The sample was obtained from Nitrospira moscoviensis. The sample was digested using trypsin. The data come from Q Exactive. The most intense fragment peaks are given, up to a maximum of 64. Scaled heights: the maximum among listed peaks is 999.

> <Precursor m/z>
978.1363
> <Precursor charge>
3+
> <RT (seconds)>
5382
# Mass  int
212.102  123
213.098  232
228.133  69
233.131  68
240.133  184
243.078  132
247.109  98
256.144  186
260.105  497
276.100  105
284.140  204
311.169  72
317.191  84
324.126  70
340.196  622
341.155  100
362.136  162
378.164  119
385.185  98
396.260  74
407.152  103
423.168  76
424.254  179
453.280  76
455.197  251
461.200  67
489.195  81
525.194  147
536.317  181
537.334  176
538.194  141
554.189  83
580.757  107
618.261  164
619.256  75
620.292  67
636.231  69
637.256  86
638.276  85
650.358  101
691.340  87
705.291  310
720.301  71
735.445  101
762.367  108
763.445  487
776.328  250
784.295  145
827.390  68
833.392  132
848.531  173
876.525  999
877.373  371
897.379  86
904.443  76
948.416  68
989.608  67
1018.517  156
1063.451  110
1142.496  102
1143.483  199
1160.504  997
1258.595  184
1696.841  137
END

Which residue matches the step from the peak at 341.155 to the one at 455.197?
They sit 114.042 apart, and that matches asparagine (N) (residue mass 114.043).

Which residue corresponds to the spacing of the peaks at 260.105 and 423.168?
Spacing 163.063 -> tyrosine (Y), residue mass 163.063.

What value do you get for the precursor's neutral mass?
First m/z − 1.00728, then × 3: 2931.387 Da.

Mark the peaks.
y2 = 213.098, y3 = 341.155, y4 = 455.197, y5 = 618.261, y6 = 705.291, y7 = 776.328, y8 = 877.373, y9 = 1063.451, y10 = 1160.504, y10^2 = 580.757, y16 = 1696.841, y20^2 = 1018.517, b2 = 260.105, b3 = 423.168, b4 = 538.194, b5 = 637.256, b6 = 784.295, b7 = 897.379, y3-17 = 324.126, y10-18 = 1142.496, y10-17 = 1143.483, b2-17 = 243.078, b5-18 = 619.256, b6-64 = 720.301, internal PGG = 212.102, internal GGL = 228.133, internal VM(+15.99) = 247.109, internal PW-28 = 256.144, internal PW = 284.140, internal PVGG = 311.169, internal PGGK = 340.196, internal DVM(+15.99) = 362.136, internal YDV = 378.164, internal PWT = 385.185, internal QYD = 407.152, internal PVGGL = 424.254, internal PGGKPV = 536.317, internal PVGGLI = 537.334

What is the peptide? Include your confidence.
MQYDVM(+15.99)IPGGKPVGGLIPWTASYNQGH
Confidence: 99%
Also possible: n/a

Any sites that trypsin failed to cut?
It has none.

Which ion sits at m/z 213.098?
m/z 213.098 corresponds to y2, i.e. the last 2 residues (GH), charge 1+.

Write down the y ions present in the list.
y2, y3, y4, y5, y6, y7, y8, y9, y10, y16 and y20.

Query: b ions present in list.
b2, b3, b4, b5, b6 and b7.